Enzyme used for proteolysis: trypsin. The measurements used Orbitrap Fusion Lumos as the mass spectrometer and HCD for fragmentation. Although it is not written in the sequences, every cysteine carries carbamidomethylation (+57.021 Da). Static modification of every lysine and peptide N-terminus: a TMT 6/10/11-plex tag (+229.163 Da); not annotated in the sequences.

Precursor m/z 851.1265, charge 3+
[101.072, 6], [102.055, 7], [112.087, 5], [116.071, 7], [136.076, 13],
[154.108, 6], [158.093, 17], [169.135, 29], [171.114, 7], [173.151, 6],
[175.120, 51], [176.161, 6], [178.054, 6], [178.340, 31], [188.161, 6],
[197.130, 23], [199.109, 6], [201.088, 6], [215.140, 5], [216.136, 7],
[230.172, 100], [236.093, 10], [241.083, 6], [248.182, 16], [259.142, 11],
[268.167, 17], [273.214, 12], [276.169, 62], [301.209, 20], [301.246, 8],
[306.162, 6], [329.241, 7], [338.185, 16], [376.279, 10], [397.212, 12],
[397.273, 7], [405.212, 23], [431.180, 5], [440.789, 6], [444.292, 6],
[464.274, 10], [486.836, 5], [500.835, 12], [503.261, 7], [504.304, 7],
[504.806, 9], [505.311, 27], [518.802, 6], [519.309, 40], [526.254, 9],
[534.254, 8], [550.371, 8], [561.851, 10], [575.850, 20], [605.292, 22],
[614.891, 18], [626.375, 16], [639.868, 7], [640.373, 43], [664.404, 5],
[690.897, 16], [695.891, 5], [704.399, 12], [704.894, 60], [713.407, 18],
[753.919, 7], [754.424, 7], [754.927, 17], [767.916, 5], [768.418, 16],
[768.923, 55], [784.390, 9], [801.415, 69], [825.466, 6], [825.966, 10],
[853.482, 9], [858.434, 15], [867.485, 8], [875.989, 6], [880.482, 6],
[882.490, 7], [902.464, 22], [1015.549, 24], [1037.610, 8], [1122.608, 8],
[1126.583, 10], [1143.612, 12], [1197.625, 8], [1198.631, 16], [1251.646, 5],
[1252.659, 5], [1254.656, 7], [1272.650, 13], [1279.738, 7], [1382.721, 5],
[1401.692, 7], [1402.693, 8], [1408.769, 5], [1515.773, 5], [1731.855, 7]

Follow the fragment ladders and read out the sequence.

The precursor sits at m/z 851.1265 with charge 3+, so the neutral mass is 2550.358 Da.

y fragments, read from the C-terminus, starting with one water and one proton (19.018):
y1 175.120: +156.102 = R
y2 276.169: +101.049 = T
y3 405.212: +129.043 = E
y4 534.254: +129.042 = E
y5 605.292: +71.038 = A
y7 801.415: +196.123 = a gap that may be P + V (this step gives no order)
y8 902.464: +101.049 = T
y9 1015.549: +113.085 = L/I
y10 1143.612: +128.063 = Q
y11 1272.650: +129.038 = E
y12 1401.692: +129.042 = E
Spacing between the final y ion and MH+: 1149.67 = a gap (residues unknown)

b series, reading in from the N-terminus, initial value a proton (1.007):
b1 301.209: +300.202 = A with the terminal +229.16
b2 464.274: +163.065 = Y
b ion 1037.610: +573.336 = a gap (residues unknown)
b ion 1279.738: +242.128 = a gap that may be E + L/I (this step gives no order)
b ion 1408.769: +129.031 = E

The complement of y 1401.692 lies 113.07 from b 1037.610: L/I

The steps fix AY<gap 573.336>LEEQLT<gap 196.123>AEETR, where a mass stands for residues that they leave open. I and L are not distinguished.

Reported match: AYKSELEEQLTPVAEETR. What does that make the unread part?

- K[TMT6plex]SE: calculated 573.333, observed 573.336
- PV: calculated 196.121, observed 196.123
Peptide mass: 2550.358 Da (calculated).

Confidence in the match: 0.99
Fragment assignments: 101.072 -> Imm-Q | 102.055 -> Imm-E | 112.087 -> Imm-R-NH3 | 136.076 -> Imm-Y | 158.093 -> y1-NH3 | 169.135 -> PV-CO internal | 171.114 -> VA internal | 175.120 -> y1 | 197.130 -> PV internal | 199.109 -> TP internal | 201.088 -> AE internal | 215.140 -> LT internal | 230.172 -> tag ion | 259.142 -> y2-NH3 | 268.167 -> PVA internal | 273.214 -> a1 | 276.169 -> y2 | 301.209 -> b1 | 397.212 -> PVAE internal | 405.212 -> y3 | 431.180 -> AEET internal | 464.274 -> b2 | 519.309 -> b5++ | 526.254 -> PVAEE internal | 534.254 -> y4 | 575.850 -> b6++ | 605.292 -> y5 | 640.373 -> b7++ | 695.891 -> b8-H2O++ | 704.894 -> b8++ | 768.923 -> b9++ | 784.390 -> y7-NH3 | 801.415 -> y7 | 825.466 -> b10++ | 825.966 -> b10++ isotope | 867.485 -> b11-NH3++ | 875.989 -> b11++ | 902.464 -> y8 | 1015.549 -> y9 | 1037.610 -> b5 | 1126.583 -> y10-NH3 | 1143.612 -> y10 | 1272.650 -> y11 | 1279.738 -> b7 | 1401.692 -> y12 | 1402.693 -> y12 isotope | 1408.769 -> b8